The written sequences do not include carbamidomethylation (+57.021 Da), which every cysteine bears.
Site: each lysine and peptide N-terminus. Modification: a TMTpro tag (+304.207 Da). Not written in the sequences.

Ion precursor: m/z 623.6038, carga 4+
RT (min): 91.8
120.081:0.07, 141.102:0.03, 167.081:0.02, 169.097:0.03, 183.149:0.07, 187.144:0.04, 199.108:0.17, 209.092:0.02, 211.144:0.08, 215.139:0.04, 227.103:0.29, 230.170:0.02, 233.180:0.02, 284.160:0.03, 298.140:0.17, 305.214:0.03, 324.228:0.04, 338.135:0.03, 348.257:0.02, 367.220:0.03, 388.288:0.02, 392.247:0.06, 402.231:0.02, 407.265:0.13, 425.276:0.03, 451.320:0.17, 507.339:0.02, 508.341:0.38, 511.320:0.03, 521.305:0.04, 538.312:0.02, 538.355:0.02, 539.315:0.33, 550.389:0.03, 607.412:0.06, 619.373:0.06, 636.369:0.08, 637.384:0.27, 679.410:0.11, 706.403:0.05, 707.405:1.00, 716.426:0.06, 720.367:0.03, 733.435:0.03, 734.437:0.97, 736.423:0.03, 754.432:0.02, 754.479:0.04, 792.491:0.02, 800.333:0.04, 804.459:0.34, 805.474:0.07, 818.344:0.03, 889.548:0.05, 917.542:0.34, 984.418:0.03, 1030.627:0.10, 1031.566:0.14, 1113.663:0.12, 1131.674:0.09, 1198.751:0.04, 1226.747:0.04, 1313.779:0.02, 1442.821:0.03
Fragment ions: y_1 +K at 451.320, y_2 +G at 508.341, y_3 +E at 637.384, y_4 +P at 734.437, y_5 +A at 805.474, y_7 +PE at 1031.566, b_1 +S at 392.247, b_2 +F at 539.315, b_3 +P at 636.369, b_4 +A at 707.405, b_5 +P at 804.459, b_6 +L at 917.542, b_7 +L at 1030.627, b_8 +T at 1131.674, y_3-H2O at 619.373, y_4-H2O at 716.426, b_2-H2O at 521.305, b_8-H2O at 1113.663, b_9-H2O at 1226.747, b_10-H2O at 1313.779, b_11-H2O at 1442.821, a_2 at 511.320, a_4 at 679.410, a_6 at 889.548, int(PA-CO) at 141.102, int(PA) at 169.097, int(PL-CO) at 183.149, int(LT-CO) at 187.144, int(EP-CO) at 199.108, int(EP-H2O) at 209.092, int(PL) at 211.144, int(LT) at 215.139, int(EP) at 227.103, int(PEA) at 298.140, int(PLL) at 324.228, int(PLLT) at 425.276, immonium F at 120.081, tag ion at 305.214
Interpretation: SFPAPLLTLSEPEAPEGK
Estimated probability: 0.99
PTMs: only the fixed ones
Molecular formula: C102[13C]14H185N21[15N]4O34
Monoisotopic mass: 2490.3867 Da
Precursor mass error: -0.2 ppm
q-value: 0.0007
Protein match: Intercellular adhesion molecule 5 (Icam5, D4A435)
Observed mass: 2490.386 Da
Residues whose order the peaks leave open: L9-E11, P12-E13

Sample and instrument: Sample: Rattus norvegicus. Sample conditions: material: hippocampus; time: aged (70 weeks old at start); tmt mix: ethanol gavage and water gavage rats; fraction: 7. Peptides were generated by digestion with trypsin. Spectra were acquired on Q Exactive HF.